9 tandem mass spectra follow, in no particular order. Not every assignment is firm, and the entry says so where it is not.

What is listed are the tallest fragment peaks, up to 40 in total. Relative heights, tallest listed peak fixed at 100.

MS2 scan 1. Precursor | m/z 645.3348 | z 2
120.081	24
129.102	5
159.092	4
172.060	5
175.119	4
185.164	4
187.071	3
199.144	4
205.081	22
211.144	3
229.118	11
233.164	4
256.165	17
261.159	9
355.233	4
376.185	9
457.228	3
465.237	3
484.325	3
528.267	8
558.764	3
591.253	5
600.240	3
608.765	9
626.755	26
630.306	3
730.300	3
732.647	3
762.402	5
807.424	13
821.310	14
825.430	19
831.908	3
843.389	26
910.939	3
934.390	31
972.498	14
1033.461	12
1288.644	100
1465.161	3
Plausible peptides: {"VVEEAPSIFLDA": "near certain, 99%"}
Ions assigned: y2 205.081; y4 465.237; y7 762.402; b2 199.144; b4 457.228; b5 528.267; b8 825.430; b9 972.498; y2-H2O 187.071; b8-H2O 807.424; internal FLD 376.185; immonium F 120.081

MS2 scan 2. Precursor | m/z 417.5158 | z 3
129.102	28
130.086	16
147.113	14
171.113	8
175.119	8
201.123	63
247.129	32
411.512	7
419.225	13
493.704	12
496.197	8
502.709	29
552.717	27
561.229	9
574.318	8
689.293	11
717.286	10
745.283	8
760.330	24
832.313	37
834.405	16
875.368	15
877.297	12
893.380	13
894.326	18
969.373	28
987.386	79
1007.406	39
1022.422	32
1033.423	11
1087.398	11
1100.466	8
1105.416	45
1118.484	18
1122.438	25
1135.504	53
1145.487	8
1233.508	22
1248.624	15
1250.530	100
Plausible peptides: {"DLEAHIDSANK and a calcium ion in place of two protons (+37.947 Da), position not fixed by the fragments": "very likely, 90%"}
Ions assigned: y1 147.113; y4 419.225; y9 1022.422; y10 1135.504; b6 717.286; b7 832.313; b10(2+) 552.717; y1-H2O 129.102; y1-NH3 130.086; y9-H2O(2+) 502.709; y10-NH3 1118.484; b10-NH3 1087.398; a2 201.123; a6 689.293; parent-H2O(3+) 411.512; parent 1250.530

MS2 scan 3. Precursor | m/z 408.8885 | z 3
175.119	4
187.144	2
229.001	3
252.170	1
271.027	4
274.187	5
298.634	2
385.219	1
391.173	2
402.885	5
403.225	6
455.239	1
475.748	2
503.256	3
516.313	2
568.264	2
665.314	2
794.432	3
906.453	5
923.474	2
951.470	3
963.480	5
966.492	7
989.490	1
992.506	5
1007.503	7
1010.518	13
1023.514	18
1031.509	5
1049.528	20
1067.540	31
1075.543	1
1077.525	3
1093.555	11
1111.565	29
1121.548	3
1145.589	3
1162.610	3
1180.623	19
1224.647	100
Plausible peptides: {"LTTLELLEVR with a calcium ion in place of two protons (+37.947 Da) (unlocalised)": "very likely, 90%"}
Ions assigned: y1 175.119; y2 274.187; y3 403.225; y4 516.313; y7(2+) 455.239; y8 1010.518; y9 1111.565; b8 951.470; y3-H2O 385.219; y8-H2O 992.506; y9-H2O 1093.555; a2 187.144; a8 923.474; parent-H2O(3+) 402.885; parent 1224.647

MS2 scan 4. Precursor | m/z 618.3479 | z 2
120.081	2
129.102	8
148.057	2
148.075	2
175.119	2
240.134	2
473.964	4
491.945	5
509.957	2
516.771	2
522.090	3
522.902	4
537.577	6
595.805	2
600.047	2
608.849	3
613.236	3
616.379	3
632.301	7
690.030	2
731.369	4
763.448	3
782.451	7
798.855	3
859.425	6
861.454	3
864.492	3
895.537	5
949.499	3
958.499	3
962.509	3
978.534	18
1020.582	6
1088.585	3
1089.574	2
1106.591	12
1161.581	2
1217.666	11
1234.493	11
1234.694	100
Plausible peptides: {"KQNTFTLNLR picked at isotope +1": "near certain, 99%"}
Ions assigned: y1 175.119; y5 616.379; y6 763.448; y7 864.492; y8 978.534; y9 1106.591; y9-H2O 1088.585; y9-NH3 1089.574; b2-NH3 240.134; parent-H2O(2+) 608.849; parent 1234.694; immonium F 120.081

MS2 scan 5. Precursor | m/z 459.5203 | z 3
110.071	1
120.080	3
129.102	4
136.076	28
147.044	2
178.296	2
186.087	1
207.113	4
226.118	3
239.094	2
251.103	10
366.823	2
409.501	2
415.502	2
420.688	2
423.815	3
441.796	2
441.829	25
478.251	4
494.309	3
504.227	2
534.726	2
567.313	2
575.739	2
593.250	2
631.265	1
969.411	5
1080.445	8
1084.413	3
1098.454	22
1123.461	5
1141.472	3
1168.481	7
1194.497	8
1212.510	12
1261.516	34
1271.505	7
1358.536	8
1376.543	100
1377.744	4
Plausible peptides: no reliable match

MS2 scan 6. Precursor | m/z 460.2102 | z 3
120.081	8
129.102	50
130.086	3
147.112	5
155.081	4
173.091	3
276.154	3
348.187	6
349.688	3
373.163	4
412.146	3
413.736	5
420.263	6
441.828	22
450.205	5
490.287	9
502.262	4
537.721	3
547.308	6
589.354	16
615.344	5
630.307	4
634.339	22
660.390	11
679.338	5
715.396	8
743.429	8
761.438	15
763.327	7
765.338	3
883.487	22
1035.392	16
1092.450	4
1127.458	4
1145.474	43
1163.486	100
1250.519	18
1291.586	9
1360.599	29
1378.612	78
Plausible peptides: {"KSGLQTDYATEK + a calcium ion in place of two protons (+37.947 Da) (site open)": "toss-up, 40%"}
Ions assigned: y1 147.112; y2 276.154; y10 1163.486; y11 1250.519; b6 615.344; y1-H2O 129.102; y1-NH3 130.086; y10-H2O 1145.474; parent 1378.612

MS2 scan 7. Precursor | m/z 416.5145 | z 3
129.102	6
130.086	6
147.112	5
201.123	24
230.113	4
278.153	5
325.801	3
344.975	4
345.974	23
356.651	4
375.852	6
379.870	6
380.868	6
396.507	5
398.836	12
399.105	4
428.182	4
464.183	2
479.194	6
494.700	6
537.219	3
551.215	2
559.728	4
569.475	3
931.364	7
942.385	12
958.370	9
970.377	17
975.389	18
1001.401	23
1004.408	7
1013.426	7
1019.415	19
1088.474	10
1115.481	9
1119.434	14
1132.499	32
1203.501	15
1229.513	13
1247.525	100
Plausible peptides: {"DLTSWVTEMK and a calcium ion in place of two protons (+37.947 Da), position not fixed by the fragments": "toss-up, 40%"}
Ions assigned: y1 147.112; y2 278.153; y8 1019.415; y9 1132.499; b8 970.377; y1-H2O 129.102; y1-NH3 130.086; y8-H2O 1001.401; y9-NH3 1115.481; a2 201.123; a8 942.385; parent 1247.525

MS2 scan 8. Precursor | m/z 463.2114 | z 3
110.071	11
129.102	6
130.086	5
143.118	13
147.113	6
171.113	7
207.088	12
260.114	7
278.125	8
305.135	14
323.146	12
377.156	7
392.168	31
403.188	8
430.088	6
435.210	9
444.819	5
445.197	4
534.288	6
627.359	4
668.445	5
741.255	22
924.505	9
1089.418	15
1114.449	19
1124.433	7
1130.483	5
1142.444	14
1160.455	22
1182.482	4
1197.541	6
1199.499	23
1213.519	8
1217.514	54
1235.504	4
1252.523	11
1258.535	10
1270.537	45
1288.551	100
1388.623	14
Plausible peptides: {"VASGC[+57.0215]LDINSSVK and a calcium ion in place of two protons (+37.947 Da), position not fixed by the fragments": "very likely, 90%"}
Ions assigned: y1 147.113; y5 534.288; y10 1130.483; y11 1217.514; y12 1288.551; b2 171.113; b7 741.255; b11 1142.444; y1-H2O 129.102; y1-NH3 130.086; y7-NH3(2+) 392.168; y11-H2O 1199.499; y12-H2O 1270.537; b11-H2O 1124.433; a2 143.118; a11 1114.449

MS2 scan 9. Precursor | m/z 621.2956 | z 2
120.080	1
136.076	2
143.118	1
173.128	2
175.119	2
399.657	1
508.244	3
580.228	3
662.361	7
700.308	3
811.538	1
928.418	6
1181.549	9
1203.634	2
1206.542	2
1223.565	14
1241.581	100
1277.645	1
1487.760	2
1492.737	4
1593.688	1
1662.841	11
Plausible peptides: {"ALELDPNLYR with a calcium ion in place of two protons (+37.947 Da) (unlocalised)": "toss-up, 40%"}
Ions assigned: y1 175.119; y5 662.361; y7 928.418; b5 580.228; y6-NH3(2+) 399.657; parent 1241.581; immonium Y 136.076

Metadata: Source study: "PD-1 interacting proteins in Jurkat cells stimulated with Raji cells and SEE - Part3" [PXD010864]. organism=Homo sapiens. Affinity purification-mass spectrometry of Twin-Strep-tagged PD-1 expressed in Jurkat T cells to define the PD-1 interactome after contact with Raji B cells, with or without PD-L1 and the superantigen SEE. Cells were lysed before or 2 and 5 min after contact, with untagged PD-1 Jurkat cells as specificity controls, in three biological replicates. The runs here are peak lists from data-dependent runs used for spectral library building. Proteins were cut into peptides with trypsin. The peptides were measured on Orbitrap Fusion Lumos. Fragment m/z values are singly charged equivalents where a charge could be assigned, and as recorded otherwise.